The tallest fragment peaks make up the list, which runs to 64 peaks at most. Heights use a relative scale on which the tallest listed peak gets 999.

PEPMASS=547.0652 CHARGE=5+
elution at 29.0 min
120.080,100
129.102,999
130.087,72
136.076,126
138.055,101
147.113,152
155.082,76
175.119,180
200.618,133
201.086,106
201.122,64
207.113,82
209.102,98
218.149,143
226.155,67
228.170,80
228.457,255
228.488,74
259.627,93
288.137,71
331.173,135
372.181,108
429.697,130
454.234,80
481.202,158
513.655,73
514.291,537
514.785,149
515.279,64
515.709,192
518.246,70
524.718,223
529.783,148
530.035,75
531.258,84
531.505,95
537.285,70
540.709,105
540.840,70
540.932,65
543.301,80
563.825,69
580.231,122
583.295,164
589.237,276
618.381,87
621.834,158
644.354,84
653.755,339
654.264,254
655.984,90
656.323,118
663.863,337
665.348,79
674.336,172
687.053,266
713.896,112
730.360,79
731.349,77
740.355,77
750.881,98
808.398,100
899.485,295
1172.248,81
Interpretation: HAATHGPADCSEEVAEVKPKPETEAK (prob. 99%)
PTMs: none
Molecular formula: C115H183N33O42S
Calculated monoisotopic mass: 2730.2919 Da
Precursor error: -0.8 ppm
Matched intensity: 55%
Backbone bonds with an ion: 16 of 25
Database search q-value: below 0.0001
From protein: Zinc finger protein 668 (ZNF668, Q96K58)
Position in protein: 40-65
Precursor neutral mass: 2730.290 Da
Order taken from the database: H1-A2, A3-H5, P7-A8, A15-E16, P19-K20, P21-E24
Marked peaks: {"y1-H2O": 129.102, "y1-NH3": 130.087, "y1": 147.113, "int(GP)": 155.082, "int(AE)": 201.086, "y2-NH3": 201.122, "b2": 209.102, "y2": 218.149, "int(KP)": 226.155, "int(VK)": 228.170, "b5(2+)": 259.627, "b6(2+)": 288.137, "b8(2+)": 372.181, "b9(2+)": 429.697, "b10(2+)": 481.202, "y9(2+)": 514.291, "b11-H2O(2+)": 515.709, "b5": 518.246, "b11(2+)": 524.718, "y10(2+)": 563.825, "b12-H2O(2+)": 580.231, "b12(2+)": 589.237, "b13(2+)": 653.755, "y6-H2O": 656.323, "y12(2+)": 663.863, "y6": 674.336, "y8": 899.485}

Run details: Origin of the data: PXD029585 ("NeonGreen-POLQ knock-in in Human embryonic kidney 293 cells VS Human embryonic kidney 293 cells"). Organism of origin: Homo sapiens. Recorded for this sample: strain: HEK-293T; material: nuclear extract; extract: mNeonGreen-Trap immunoprecipitation. The protein sample was treated with trypsin for digestion. Acquisition details: instrument Orbitrap Exploris 480, fragmentation HCD.